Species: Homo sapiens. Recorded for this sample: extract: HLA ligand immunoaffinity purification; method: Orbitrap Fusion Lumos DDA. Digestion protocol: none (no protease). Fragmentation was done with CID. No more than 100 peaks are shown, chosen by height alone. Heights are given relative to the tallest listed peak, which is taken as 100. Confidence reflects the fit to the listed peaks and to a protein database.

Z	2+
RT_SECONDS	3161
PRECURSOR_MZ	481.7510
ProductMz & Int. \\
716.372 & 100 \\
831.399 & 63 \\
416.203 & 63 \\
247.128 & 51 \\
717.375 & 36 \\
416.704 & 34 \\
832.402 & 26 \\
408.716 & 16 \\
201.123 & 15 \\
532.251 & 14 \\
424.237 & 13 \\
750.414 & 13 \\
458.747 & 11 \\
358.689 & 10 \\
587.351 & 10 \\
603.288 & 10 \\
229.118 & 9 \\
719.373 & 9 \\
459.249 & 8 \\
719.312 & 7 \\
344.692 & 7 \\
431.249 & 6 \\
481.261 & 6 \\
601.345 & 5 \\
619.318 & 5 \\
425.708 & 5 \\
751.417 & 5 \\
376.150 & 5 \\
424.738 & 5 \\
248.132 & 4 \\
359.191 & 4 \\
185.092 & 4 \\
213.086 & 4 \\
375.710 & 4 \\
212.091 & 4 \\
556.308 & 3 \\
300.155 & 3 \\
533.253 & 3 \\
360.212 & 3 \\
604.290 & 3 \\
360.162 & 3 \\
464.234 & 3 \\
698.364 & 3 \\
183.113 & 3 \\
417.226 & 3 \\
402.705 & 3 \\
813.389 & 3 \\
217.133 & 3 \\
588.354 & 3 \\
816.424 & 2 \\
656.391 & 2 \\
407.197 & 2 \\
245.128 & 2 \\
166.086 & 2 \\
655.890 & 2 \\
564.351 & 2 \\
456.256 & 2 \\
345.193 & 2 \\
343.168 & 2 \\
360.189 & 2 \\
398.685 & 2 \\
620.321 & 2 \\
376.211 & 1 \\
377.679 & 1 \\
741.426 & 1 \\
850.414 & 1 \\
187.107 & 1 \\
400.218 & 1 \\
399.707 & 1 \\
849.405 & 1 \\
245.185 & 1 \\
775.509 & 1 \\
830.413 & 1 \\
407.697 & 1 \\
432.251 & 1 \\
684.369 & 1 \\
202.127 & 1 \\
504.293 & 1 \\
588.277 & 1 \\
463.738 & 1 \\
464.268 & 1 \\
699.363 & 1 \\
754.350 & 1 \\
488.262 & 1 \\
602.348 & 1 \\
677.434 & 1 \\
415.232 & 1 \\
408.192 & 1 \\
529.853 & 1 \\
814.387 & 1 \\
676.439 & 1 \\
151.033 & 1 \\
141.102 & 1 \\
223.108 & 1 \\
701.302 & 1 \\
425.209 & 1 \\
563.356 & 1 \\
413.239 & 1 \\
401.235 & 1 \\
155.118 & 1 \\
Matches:
- DPYRALDI, confident, 99%
Calculated monoisotopic mass: 961.4869 Da
Precursor error: +0.6 ppm
Share of listed intensity explained: 77%
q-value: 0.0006
Protein: AP-3 complex subunit delta-1 (AP3D1, O14617)
Location: 797-804
Order not fixed by the main ion series: none
Peak annotations:
* 185.09 = a2
* 213.09 = b2
* 229.12 = y2-H2O
* 247.13 = y2
* 248.13 = y2 13C
* 300.16 = ALD internal
* 358.69 = b6(2+)
* 359.19 = b6(2+) 13C
* 360.21 = y3
* 375.71 = y6(2+)
* 376.15 = b3
* 376.21 = y6(2+) 13C
* 407.20 = b7-H2O(2+)
* 407.70 = b7-H2O(2+) 13C
* 413.24 = y4-H2O
* 415.23 = y7-H2O(2+)
* 416.20 = b7(2+)
* 416.70 = b7(2+) 13C
* 417.23 = PYR internal
* 424.24 = y7(2+)
* 424.74 = y7(2+) 13C
* 431.25 = y4
* 432.25 = y4 13C
* 456.26 = RALD internal
* 488.26 = PYRA internal
* 504.29 = YRAL internal
* 532.25 = b4
* 533.25 = b4 13C
* 587.35 = y5
* 588.35 = y5 13C
* 601.35 = PYRAL internal
* 602.35 = PYRAL internal 13C
* 603.29 = b5
* 604.29 = b5 13C
* 698.36 = b6-H2O
* 699.36 = b6-H2O 13C
* 716.37 = b6
* 717.38 = b6 13C
* 750.41 = y6
* 751.42 = y6 13C
* 813.39 = b7-H2O
* 814.39 = b7-H2O 13C
* 831.40 = b7
* 832.40 = b7 13C